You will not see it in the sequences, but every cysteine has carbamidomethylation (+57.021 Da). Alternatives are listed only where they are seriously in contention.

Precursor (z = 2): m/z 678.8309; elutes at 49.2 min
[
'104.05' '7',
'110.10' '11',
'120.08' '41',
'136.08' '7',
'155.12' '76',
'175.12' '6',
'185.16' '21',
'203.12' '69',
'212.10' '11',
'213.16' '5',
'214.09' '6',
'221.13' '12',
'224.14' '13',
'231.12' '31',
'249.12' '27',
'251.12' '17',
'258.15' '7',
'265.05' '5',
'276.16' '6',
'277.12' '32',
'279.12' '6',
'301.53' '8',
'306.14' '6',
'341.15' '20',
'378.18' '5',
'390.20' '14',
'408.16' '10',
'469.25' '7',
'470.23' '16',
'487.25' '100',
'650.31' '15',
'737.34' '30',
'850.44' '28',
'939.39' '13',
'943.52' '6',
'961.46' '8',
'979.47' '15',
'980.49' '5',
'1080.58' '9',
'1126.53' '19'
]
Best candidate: VMFELSYPNEK (secure, 99%)
Chemical formula: C62H93N13O19S
Error: +3.0 ppm
Matched intensity: 73%
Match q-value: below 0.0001
Source protein: Large ribosomal subunit protein uL16 (rplP, A0ABY6IAK6)
Location: 102-112
Precursor neutral mass: 1355.647 Da
Interpreted peaks: 276.16 [y2] | 390.20 [y3] | 487.25 [y4] | 650.31 [y5] | 737.34 [y6] | 850.44 [y7] | 979.47 [y8] | 1126.53 [y9] | 231.12 [b2] | 378.18 [b3] | 258.15 [y2-H2O] | 469.25 [y4-H2O] | 470.23 [y4-NH3] | 961.46 [y8-H2O] | 203.12 [a2] | 212.10 [int PN] | 249.12 [int FE-CO] | 251.12 [int MF-CO] | 277.12 [int FE] | 279.12 [int MF] | 341.15 [int PNE] | 408.16 [int MFE] | 104.05 [Imm-M] | 120.08 [Imm-F] | 136.08 [Imm-Y]

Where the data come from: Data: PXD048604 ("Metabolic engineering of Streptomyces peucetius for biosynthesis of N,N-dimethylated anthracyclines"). The sample was obtained from Streptomyces peucetius subsp. caesius. For digestion, trypsin was used. MS instrument: Q Exactive HF | fragmentation: HCD.